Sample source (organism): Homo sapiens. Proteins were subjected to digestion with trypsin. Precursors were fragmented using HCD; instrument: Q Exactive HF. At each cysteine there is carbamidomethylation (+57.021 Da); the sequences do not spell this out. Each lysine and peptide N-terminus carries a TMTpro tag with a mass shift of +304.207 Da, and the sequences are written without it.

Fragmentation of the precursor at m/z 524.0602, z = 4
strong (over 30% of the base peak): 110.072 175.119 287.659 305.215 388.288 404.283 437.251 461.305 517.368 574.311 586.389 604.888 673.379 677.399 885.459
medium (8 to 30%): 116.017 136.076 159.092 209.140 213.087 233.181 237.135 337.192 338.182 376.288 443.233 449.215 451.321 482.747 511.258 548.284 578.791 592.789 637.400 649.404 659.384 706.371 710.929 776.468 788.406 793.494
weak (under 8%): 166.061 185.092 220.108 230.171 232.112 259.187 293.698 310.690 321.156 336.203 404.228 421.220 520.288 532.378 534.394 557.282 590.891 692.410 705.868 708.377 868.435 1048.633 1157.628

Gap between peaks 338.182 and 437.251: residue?
They sit 99.069 apart, and that matches valine (V) (residue mass 99.068).

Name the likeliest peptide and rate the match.
VLCVKPDVHVYR
Chance of being right: 0.99

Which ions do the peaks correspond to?
175.12 (y_1), 338.18 (y_2), 437.25 (y_3), 574.31 (y_4), 287.66 (y_4(2+)), 673.38 (y_5), 337.19 (y_5(2+)), 788.41 (y_6), 885.46 (y_7), 443.23 (y_7(2+)), 659.38 (y_8(2+)), 404.28 (b_1), 517.37 (b_2), 677.40 (b_3), 776.47 (b_4), 604.89 (b_5(2+)), 710.93 (b_7(2+)), 321.16 (y_2-NH3), 557.28 (y_4-NH3), 868.44 (y_7-NH3), 376.29 (a_1), 649.40 (a_3), 185.09 (internal-PD-CO), 209.14 (internal-VH-CO), 213.09 (internal-PD), 237.14 (internal-VH), 336.20 (internal-VHV), 449.22 (internal-PDVH), 532.38 (internal-VK), 548.28 (internal-PDVHV), 692.41 (internal-CVK), 110.07 (imm(H)), 136.08 (imm(Y)), 305.22 (whole tag)

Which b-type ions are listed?
b1, b2, b3, b4, b5 and b7.